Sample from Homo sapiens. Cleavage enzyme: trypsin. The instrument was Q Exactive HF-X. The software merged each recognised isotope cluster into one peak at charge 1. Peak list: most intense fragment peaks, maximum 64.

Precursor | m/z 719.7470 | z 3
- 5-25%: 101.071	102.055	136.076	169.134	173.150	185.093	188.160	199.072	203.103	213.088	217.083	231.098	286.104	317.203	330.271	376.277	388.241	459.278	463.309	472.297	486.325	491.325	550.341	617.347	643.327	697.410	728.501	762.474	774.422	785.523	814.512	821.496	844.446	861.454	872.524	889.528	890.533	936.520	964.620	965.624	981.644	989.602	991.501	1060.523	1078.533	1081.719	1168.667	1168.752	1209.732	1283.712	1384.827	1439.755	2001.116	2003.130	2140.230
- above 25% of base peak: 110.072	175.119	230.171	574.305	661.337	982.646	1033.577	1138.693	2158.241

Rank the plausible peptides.
[+229.1629]-SAADSISESVPVGPK[+229.1629]VR
Certainty: confident, 99%

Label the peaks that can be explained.
Imm-E (102.055) | y1 (175.119) | intact tag (230.171) | b1 (317.203) | b2 (388.241) | b3 (459.278) | y7^2+ (491.325) | b4 (574.305) | b5-18 (643.327) | b5 (661.337) | y4 (728.501) | b6 (774.422) | y5 (785.523) | b7 (861.454) | y7-17 (964.620) | y7 (981.644)

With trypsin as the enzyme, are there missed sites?
The peptide has 1, after K15.